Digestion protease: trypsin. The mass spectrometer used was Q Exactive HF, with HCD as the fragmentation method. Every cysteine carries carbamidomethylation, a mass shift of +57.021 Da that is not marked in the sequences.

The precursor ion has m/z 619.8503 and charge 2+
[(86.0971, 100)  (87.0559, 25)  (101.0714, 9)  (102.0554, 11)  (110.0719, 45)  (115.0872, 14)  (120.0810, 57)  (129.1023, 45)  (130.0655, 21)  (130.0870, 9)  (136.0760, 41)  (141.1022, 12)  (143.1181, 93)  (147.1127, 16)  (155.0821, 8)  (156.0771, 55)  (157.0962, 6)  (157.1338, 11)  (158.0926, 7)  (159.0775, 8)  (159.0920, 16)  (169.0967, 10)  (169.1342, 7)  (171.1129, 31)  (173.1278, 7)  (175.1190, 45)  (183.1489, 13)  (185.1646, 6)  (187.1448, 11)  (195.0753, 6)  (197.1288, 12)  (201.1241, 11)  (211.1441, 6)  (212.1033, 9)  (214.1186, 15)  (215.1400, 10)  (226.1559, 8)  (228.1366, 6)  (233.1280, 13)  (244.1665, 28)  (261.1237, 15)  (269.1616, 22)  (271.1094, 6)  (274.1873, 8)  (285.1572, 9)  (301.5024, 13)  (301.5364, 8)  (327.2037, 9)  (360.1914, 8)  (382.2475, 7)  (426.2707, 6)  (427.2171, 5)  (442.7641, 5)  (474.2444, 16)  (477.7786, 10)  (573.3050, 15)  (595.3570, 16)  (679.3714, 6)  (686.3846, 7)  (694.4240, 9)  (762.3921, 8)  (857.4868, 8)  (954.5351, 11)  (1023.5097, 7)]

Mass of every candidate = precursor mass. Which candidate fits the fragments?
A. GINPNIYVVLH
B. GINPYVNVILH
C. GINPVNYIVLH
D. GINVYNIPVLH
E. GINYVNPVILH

Option: B; peptide: GINPYVNVILH.

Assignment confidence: firm, 99%
Peaks accounted for:
156.0771	y1
269.1616	y2
382.2475	y3
595.3570	y5
694.4240	y6
857.4868	y7
954.5351	y8
477.7786	y8²⁺
171.1129	b2
285.1572	b3
143.1181	a2
212.1033	internal NP
214.1186	internal VN
228.1366	internal IN
233.1280	internal PY-CO
261.1237	internal PY
327.2037	internal NVI
360.1914	internal PYV
426.2707	internal VNVI
573.3050	internal PYVNV
686.3846	internal PYVNVI
86.0971	immonium L/I
87.0559	immonium N
110.0719	immonium H
136.0760	immonium Y